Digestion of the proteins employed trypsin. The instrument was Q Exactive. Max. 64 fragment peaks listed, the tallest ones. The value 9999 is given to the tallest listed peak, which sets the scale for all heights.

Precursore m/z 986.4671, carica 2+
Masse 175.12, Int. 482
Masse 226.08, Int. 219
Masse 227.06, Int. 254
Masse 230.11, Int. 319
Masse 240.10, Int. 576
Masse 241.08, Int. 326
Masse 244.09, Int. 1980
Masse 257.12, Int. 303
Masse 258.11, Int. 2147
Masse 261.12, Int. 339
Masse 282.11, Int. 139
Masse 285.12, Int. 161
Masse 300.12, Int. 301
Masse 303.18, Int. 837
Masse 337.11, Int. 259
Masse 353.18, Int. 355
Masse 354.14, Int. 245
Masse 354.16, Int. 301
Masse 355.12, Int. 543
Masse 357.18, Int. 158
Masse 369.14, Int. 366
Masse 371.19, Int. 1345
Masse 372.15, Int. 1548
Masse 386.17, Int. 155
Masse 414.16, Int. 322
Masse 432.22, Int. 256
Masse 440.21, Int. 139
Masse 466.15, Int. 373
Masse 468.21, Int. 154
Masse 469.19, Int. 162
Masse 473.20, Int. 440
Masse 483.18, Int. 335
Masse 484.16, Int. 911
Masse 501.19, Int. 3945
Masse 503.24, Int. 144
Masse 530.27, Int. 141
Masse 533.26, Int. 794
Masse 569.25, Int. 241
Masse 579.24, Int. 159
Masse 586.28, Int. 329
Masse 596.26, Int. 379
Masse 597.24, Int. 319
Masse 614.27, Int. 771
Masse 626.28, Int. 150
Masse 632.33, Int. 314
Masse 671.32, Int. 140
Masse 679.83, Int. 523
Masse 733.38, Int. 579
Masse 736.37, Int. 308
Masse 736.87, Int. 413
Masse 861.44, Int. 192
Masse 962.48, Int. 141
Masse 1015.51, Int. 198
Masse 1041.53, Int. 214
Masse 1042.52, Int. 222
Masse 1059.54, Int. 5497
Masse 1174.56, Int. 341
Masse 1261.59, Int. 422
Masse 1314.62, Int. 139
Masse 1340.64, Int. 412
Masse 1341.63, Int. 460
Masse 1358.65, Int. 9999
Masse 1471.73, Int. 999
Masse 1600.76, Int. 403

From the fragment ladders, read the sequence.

The 2+ precursor ion, m/z 986.4671, has neutral mass 1970.920 Da.

y series, reading in from the C-terminus, initial value water plus a proton (19.018):
y1 175.12: +156.10 = R
y2 303.18: +128.06 = Q
y3 432.22: +129.04 = E
y4 533.26: +101.04 = T
y5 632.33: +99.07 = V
y6 733.38: +101.05 = T
y7 861.44: +128.06 = Q
y8 962.48: +101.04 = T
y9 1059.54: +97.06 = P
y10 1174.56: +115.02 = D
y11 1261.59: +87.03 = S
y12 1358.65: +97.06 = P
y13 1471.73: +113.08 = L/I
y14 1600.76: +129.03 = E
MH+ - last y ion: 371.17 = unidentified residues

b series, read from the N-terminus, beginning at a proton (1.007):
b2 244.09: +243.08 = maybe D + Q, or E + N, or G + W; order not shown
b3 372.15: +128.06 = Q
b4 501.19: +129.04 = E
b5 614.27: +113.08 = L/I

Result: <gap 243.08>QELPSDPTQTVTEQR, incomplete where a mass is shown. Read L as L or I.

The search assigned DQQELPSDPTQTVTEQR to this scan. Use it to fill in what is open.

DQ accounts for the 243.08 gap (calc. 243.086).
Peptide mass: 1970.918 Da (calculated).

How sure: secure
Annotated peaks: 175.12 y1 | 226.08 b2-H2O | 227.06 b2-NH3 | 230.11 int TQ | 240.10 int QE-H2O | 244.09 b2 | 257.12 int QQ | 258.11 int QE | 282.11 int PSD-H2O | 300.12 int PSD | 303.18 y2 | 353.18 int QEL-H2O | 354.14 b3-H2O | 355.12 b3-NH3 | 371.19 int QEL | 372.15 b3 | 386.17 int QQE | 432.22 y3 | 473.20 a4 | 483.18 b4-H2O | 484.16 b4-NH3 | 501.19 b4 | 530.27 y9^2+ | 533.26 y4 | 586.28 a5 | 596.26 b5-H2O | 597.24 b5-NH3 | 614.27 b5 | 626.28 int PSDPTQ | 632.33 y5 | 679.83 y12^2+ | 733.38 y6 | 736.37 y13^2+ | 736.87 y13^2+ M+1 | 861.44 y7 | 962.48 y8 | 1041.53 y9-H2O | 1059.54 y9 | 1174.56 y10 | 1261.59 y11 | 1340.64 y12-H2O | 1341.63 y12-H2O M+1 | 1358.65 y12 | 1471.73 y13 | 1600.76 y14